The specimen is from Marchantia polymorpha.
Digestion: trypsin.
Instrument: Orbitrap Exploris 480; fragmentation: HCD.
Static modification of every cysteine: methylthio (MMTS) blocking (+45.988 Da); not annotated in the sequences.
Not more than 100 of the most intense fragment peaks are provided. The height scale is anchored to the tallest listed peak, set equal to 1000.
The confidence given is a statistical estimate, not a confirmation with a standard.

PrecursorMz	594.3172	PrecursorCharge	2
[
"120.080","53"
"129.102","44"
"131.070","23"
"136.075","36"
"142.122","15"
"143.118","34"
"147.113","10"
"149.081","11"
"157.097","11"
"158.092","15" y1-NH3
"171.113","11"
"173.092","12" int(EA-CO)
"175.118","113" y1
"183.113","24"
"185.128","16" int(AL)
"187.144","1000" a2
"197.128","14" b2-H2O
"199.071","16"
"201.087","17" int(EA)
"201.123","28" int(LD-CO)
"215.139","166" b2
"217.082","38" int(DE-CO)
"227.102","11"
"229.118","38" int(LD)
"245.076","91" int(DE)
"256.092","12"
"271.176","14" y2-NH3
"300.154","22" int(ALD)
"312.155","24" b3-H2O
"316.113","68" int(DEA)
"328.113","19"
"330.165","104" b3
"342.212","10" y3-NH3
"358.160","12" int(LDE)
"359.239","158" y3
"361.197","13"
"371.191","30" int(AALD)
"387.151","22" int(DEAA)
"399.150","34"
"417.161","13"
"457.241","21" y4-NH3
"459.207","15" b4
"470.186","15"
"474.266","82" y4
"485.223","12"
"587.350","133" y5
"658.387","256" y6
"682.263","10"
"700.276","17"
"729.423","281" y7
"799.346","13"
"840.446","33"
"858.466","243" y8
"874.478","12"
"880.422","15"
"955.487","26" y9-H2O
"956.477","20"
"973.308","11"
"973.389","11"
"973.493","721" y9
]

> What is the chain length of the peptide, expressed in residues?
Number of residues: 11.

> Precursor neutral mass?
1186.620 Da = 2 × (m/z − 1.00728).

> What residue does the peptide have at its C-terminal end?
Arginine (R).

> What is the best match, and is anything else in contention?
1. TLDEAALDAIR	high, 99%

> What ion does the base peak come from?
The ion a2 accounts for m/z 187.144: the first 2 residues (TL), charge 1+, minus CO.

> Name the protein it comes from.
Uncharacterized protein (AXG93_4278s1050, A0A176W4H5), residues 710 to 720.

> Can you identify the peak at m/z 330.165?
The peak at m/z 330.165 comes from b3, that is, the first 3 residues (TLD), charge 1+.

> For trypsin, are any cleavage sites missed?
Count: 0.